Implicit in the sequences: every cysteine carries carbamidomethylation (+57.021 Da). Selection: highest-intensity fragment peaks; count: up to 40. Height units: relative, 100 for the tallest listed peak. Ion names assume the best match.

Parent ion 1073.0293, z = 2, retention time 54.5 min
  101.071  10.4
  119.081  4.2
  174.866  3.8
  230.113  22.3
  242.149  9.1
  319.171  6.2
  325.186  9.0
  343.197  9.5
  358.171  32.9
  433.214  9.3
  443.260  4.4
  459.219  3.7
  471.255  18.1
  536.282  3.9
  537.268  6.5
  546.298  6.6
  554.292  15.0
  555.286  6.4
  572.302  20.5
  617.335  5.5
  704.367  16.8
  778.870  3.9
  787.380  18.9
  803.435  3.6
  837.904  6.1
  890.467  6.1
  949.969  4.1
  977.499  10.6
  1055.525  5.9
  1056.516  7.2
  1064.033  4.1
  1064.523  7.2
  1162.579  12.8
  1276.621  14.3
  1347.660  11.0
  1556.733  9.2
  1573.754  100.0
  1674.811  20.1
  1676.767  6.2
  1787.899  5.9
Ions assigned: 319.171 -> y3 +GSR, 433.214 -> y4 +N, 546.298 -> y5 +L, 617.335 -> y6 +A, 704.367 -> y7 +S, 803.435 -> y8 +V, 890.467 -> y9 +S, 977.499 -> y10 +S, 1162.579 -> y12 +GQ, 1276.621 -> y13 +N, 1347.660 -> y14 +A, 1573.754 -> y16 +PE, 787.380 -> y16++, 1674.811 -> y17 +T, 837.904 -> y17++, 1787.899 -> y18 +L, 230.113 -> b2 +TQ, 358.171 -> b3 +Q, 471.255 -> b4 +L, 572.302 -> b5 +T, 1556.733 -> y16-NH3, 778.870 -> y16-NH3++, 949.969 -> y19-NH3++, 554.292 -> b5-H2O, 443.260 -> a4, 1064.523 -> prec-NH3++, 242.149 -> int QL, 325.186 -> int QLT-H2O, 343.197 -> int QLT, 101.071 -> imm(Q)
Plausible peptides:
- TQQLTPEANGQSSVSALNGSR [99%]
Modifications: none
Chemical formula: C86H145N29O35
Error: -0.8 ppm
Matched intensity: 89%
Cleavages seen: 15 of 20
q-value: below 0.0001
Measured neutral mass: 2144.044 Da
Order not fixed by the main ion series: T1-Q2, P6-E7, G10-Q11, G19-R21

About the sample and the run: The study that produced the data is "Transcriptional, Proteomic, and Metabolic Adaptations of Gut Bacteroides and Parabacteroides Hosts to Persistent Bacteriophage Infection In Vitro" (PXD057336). Protein cleavage by trypsin. Fragmentation: HCD; instrument: Orbitrap Exploris 480.